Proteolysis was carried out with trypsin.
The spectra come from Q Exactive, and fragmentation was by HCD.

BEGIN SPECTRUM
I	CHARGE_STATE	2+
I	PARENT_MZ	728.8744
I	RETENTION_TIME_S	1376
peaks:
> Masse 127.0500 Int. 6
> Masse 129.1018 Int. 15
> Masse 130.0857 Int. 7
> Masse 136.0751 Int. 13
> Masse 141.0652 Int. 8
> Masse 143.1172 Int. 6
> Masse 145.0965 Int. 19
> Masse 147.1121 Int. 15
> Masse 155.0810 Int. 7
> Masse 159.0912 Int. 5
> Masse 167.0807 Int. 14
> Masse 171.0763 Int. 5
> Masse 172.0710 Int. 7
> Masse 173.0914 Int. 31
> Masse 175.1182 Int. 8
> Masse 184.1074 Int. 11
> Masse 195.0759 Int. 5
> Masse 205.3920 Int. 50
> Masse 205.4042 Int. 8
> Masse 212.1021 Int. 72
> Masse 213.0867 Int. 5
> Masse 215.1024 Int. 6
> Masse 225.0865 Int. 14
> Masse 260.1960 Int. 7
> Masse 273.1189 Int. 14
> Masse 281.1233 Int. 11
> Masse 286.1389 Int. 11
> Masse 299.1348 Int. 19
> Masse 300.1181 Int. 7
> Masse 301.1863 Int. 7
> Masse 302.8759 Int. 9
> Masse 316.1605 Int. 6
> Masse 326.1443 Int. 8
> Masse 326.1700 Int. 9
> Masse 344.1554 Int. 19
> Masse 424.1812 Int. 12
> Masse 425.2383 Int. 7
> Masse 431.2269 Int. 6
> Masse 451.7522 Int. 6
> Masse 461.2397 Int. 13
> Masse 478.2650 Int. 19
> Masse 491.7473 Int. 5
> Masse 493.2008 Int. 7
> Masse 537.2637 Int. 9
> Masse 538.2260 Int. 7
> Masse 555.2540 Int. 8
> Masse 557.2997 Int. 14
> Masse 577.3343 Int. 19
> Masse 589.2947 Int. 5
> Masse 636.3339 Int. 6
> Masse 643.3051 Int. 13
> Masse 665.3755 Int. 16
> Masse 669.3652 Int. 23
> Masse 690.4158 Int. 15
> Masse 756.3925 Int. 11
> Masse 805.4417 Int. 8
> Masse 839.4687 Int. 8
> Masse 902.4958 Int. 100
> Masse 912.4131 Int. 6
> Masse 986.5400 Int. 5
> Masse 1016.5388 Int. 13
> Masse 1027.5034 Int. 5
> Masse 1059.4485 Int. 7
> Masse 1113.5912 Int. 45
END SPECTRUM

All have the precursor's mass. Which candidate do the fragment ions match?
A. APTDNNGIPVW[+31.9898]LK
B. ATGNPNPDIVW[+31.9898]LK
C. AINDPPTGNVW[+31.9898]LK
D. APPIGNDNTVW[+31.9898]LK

Answer B: ATGNPNPDIVW[+31.9898]LK. Matching the b and y ions to the spectrum gives 4 for A, 14 for B, 4 for C and 4 for D.

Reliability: good, 90%
Interpreted peaks:
ion	m/z
y7	902.50
b3-H2O	212.10
y9	1113.59
b2	173.09
a2	145.10
y4	577.33
b4	344.16
y3	478.27
y1-H2O	129.10
y5	690.42
y1	147.11
y9²⁺	557.30
internal TGN	273.12
internal PDIVW[+31.9898]	643.31
y8	1016.54
y3-NH3	461.24
b5-NH3	424.18
internal PDIVW[+31.9898]L	756.39
internal PDI	326.17
internal PNPDI	537.26
b6	555.25
y6	805.44
b4-H2O	326.14
y2	260.20
internal GN	172.07
internal PDIV	425.24
b2-H2O	155.08
y1-NH3	130.09
b6-NH3	538.23
internal PNPDIV	636.33
internal IVW[+31.9898]	431.23
a4	316.16
y7²⁺	451.75
internal PD	213.09
W immonium	159.09